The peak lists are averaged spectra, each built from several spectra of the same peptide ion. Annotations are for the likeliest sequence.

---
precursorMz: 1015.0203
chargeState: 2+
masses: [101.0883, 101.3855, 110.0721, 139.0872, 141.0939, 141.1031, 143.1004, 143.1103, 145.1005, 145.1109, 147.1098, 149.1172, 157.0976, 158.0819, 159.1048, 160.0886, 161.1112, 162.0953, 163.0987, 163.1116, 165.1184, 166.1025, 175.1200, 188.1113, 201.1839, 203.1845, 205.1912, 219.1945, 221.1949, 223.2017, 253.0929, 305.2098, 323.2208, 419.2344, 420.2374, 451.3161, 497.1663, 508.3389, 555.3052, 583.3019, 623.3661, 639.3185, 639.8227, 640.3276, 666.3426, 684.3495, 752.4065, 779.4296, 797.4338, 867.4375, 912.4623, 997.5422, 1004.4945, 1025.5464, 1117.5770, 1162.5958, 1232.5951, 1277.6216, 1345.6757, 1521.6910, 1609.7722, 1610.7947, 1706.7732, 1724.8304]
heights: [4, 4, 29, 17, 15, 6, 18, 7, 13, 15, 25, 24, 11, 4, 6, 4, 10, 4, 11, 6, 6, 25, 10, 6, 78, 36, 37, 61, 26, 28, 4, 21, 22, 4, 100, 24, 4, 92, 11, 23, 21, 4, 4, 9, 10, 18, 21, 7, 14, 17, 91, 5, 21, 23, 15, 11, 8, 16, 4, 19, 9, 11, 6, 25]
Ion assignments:
mz,ion
451.3161,y1
508.3389,y2
623.3661,y3
752.4065,y4
867.4375,y5
1004.4945,y6
1117.5770,y7
1232.5951,y8
1345.6757,y9
420.2374,b1
583.3019,b2
684.3495,b3
797.4338,b4
912.4623,b5
1025.5464,b6
1162.5958,b7
1277.6216,b8
639.3185,b8++
1521.6910,b10
666.3426,b3-H2O
779.4296,b4-H2O
555.3052,a2
997.5422,a6
253.0929,internal HD
497.1663,internal HDED
110.0721,immonium H
305.2098,tag ion
639.8227,b8++ isotope
Peptide call: (itraq8)-DYTLDIHDEDGK(itraq8) (confidence 99%)
Modified residues: an iTRAQ 8-plex tag on the N-terminus and an iTRAQ 8-plex tag on K12
Elemental formula: C74[13C]14H137N21[15N]2O31
Calculated monoisotopic mass: 2028.0261 Da
Share of listed intensity explained: 51%
Bonds covered: 11 of 11
Residues the ladder does not order: none

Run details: Species of origin: Escherichia coli. Peptides were fragmented with HCD.